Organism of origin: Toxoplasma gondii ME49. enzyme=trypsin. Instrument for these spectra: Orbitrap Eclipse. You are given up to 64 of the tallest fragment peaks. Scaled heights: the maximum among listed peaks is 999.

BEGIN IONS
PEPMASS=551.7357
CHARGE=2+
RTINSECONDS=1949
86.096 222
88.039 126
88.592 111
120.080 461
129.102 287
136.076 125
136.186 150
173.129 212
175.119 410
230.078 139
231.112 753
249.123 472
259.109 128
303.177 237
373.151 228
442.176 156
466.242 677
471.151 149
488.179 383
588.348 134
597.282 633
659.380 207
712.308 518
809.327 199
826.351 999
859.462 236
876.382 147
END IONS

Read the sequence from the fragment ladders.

Precursor m/z = 551.7357, charge = 2+, neutral mass = 1101.457 Da.

With water plus a proton (19.018) as the starting point, the y ladder from the C-terminus reads:
y1 175.119: +156.101 = R
y2 303.177: +128.058 = Q
y3 466.242: +163.065 = Y
y4 597.282: +131.040 = M
y5 712.308: +115.026 = D
y6 826.351: +114.043 = N
Last y ion to whole peptide (MH+): 276.11 = a gap that may be E + F (this step gives no order)

The steps fix (276.11 Da)NDMYQR, where a mass stands for residues that they leave open.

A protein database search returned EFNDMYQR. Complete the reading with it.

EF accounts for the 276.11 gap (calc. 276.111).
The whole peptide comes to 1101.455 Da, against 1101.457 measured.

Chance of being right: 0.99
Identified fragments:
y1	175.119
y2	303.177
y3	466.242
y4	597.282
y5	712.308
y6	826.351
y6-NH3	809.327
b2-H2O	259.109
b3-H2O	373.151
b4-H2O	488.179
a2	249.123
int. ND	230.078
imm(D)	88.039
imm(F)	120.080
imm(Y)	136.076